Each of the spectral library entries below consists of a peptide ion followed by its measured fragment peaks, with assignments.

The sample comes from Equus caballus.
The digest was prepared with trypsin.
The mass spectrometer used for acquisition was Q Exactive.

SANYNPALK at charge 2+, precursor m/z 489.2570
101.07 = 51, 107.05 = 41, 110.07 = 42, 129.10 = 190 y1-H2O, 130.09 = 187 y1-NH3, 131.08 = 1000 a2,
136.08 = 348 imm(Y), 147.11 = 217 y1, 159.08 = 283 b2, 169.10 = 187 int. PA, 186.09 = 55 int. AN, 193.10 = 185,
212.10 = 89 int. NP, 221.09 = 39, 233.09 = 39, 237.12 = 229, 242.19 = 33 y2-H2O, 250.12 = 81 int. NY-CO,
258.15 = 56, 260.20 = 144 y2, 261.09 = 55, 273.12 = 36 b3, 278.11 = 214 int. NY, 282.18 = 121 int. PAL,
283.14 = 70 int. NPA, 331.23 = 63 y3, 375.13 = 39, 392.16 = 40 int. NYN, 428.29 = 444 y4, 446.20 = 44 int. YNPA,
455.21 = 34, 470.22 = 55, 542.33 = 110 y5, 583.31 = 35, 584.26 = 71, 694.34 = 35,
705.39 = 79 y6, 712.35 = 84, 819.44 = 67 y7, 875.41 = 36
Reliability: very strong, 99%